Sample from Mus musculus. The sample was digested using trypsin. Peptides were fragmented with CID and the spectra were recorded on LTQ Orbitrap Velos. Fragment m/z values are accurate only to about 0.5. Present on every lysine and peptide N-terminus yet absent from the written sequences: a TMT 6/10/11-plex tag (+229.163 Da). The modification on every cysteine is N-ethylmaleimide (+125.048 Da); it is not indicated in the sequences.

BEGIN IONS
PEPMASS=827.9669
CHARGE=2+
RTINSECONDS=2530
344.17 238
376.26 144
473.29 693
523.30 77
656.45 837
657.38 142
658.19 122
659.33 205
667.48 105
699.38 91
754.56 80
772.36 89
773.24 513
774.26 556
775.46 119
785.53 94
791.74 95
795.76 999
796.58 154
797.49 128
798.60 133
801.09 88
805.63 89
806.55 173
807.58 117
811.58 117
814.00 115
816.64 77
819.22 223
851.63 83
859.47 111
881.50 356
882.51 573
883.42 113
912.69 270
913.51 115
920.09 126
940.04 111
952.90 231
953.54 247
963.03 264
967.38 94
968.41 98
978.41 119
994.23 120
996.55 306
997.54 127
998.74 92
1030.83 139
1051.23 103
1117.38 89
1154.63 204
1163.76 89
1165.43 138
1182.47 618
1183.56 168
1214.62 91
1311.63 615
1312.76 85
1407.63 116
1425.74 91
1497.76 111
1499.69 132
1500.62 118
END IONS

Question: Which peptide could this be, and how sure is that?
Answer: NPPEESLWPK [0.99]

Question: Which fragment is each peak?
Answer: {"344.17": "b(1)", "376.26": "y(1)", "473.29": "y(2)", "656.45": "y(9)^2", "659.33": "y(3)", "772.36": "y(4)", "819.22": "prec-18^2", "859.47": "y(5)", "978.41": "b(7)-18", "996.55": "b(7)", "997.54": "b(7) iso1", "1182.47": "b(8)", "1183.56": "b(8) iso1", "1214.62": "y(8)", "1311.63": "y(9)", "1312.76": "y(9) iso1"}

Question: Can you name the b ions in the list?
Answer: b1, b7 and b8.

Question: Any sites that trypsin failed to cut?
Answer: Zero missed sites.